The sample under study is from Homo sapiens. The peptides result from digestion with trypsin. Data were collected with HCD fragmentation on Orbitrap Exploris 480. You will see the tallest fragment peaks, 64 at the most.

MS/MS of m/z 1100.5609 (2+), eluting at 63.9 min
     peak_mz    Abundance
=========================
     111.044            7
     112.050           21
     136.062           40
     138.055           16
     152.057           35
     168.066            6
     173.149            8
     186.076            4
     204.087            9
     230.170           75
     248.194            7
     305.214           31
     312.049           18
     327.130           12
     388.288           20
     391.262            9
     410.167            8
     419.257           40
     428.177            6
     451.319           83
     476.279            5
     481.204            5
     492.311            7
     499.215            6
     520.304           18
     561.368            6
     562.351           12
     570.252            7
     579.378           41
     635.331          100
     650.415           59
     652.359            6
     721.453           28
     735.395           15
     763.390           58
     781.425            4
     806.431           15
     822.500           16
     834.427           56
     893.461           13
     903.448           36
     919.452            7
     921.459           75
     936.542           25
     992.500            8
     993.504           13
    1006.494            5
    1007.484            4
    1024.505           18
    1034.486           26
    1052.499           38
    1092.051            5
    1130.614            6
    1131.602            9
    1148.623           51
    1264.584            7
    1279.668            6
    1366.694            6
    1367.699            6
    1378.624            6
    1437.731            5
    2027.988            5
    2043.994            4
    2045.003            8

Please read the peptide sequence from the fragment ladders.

The precursor at m/z 1100.5609 with charge 2+ has a neutral mass of 2199.107 Da.

Start at 19.018 (water plus a proton) and follow the y series from the C-terminus:
y1 451.319: +432.301 = K(+304.21)
y2 579.378: +128.059 = Q
y3 650.415: +71.037 = A
y4 721.453: +71.038 = A
y5 822.500: +101.047 = T
y6 936.542: +114.042 = N
y8 1148.623: +212.081 = a gap that could be D + P
y9 1279.668: +131.045 = M
y10 1366.694: +87.026 = S
y11 1437.731: +71.037 = A
From: last y ion; to: whole peptide (MH+); difference: 762.38 = residues not identified by this step

Start at 1.007 (a proton) and follow the b series from the N-terminus:
b1 419.257: +418.250 = N with the terminal +304.21
b2 520.304: +101.047 = T
b3 635.331: +115.027 = D
b4 763.390: +128.059 = Q
b5 834.427: +71.037 = A
b6 921.459: +87.032 = S
b7 1052.499: +131.040 = M
b9 1264.584: +212.085 = a gap that could be D + P
b10 1378.624: +114.040 = N

What the steps support is [+304.2071]-NTDQASM{212.085}NTAAQK[+304.2071]; they leave the rest open.

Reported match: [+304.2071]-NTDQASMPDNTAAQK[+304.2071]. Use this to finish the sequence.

Gap 212.085 -> PD (212.080)
Total: 2199.109 Da calculated, 2199.107 Da from the precursor.

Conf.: firm, 99%
Annotation:
451.319,y1
579.378,y2
650.415,y3
721.453,y4
822.500,y5
936.542,y6
1148.623,y8
1279.668,y9
1366.694,y10
1437.731,y11
419.257,b1
520.304,b2
635.331,b3
763.390,b4
834.427,b5
921.459,b6
1052.499,b7
1264.584,b9
1378.624,b10
561.368,y2-H2O
562.351,y2-NH3
1130.614,y8-H2O
1131.602,y8-NH3
903.448,b6-H2O
1034.486,b7-H2O
391.262,a1
492.311,a2
735.395,a4
806.431,a5
893.461,a6
1024.505,a7
1092.051,precursor-NH3²⁺
327.130,internal PDN
428.177,internal PDNT
499.215,internal PDNTA
570.252,internal PDNTAA
305.214,intact tag
1367.699,y10 isotope